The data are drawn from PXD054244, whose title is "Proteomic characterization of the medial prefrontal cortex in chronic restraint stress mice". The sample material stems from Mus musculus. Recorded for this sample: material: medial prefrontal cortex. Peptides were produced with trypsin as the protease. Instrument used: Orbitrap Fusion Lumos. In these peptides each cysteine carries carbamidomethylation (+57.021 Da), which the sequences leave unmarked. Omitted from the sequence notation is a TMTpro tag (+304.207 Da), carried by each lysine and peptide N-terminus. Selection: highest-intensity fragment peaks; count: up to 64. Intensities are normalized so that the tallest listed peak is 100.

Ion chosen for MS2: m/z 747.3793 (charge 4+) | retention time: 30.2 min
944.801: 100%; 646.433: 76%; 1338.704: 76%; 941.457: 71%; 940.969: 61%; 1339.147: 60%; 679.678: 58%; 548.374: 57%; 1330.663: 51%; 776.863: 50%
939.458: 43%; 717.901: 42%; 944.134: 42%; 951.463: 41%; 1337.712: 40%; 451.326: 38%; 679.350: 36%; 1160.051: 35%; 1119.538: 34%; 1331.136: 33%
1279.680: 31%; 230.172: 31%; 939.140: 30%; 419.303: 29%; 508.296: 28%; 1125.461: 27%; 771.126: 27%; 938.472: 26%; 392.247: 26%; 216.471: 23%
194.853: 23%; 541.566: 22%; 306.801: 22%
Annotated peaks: b1 at 392.25, y1 at 451.33, y2 at 548.37, y14+++ at 679.35, y14+++ M+1 at 679.68, y9++ at 717.90, b11++ at 776.86, b14-NH3++ at 939.46, b6 at 951.46
First choice: SSDLEDNRSEDSVRPWTCPK (fairly confident, 90%)
Modified residues: only the fixed ones | Theoretical neutral mass: 2985.4747 Da | Bond coverage: 5 of 19 | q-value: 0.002 | Protein match: Signal-induced proliferation-associated 1-like protein 1 (Sipa1l1, Q8C0T5) | Residues: 310-329 | Neutral mass: 2985.488 Da | Order taken from the database: S2-D6, N7-D11, S12-C18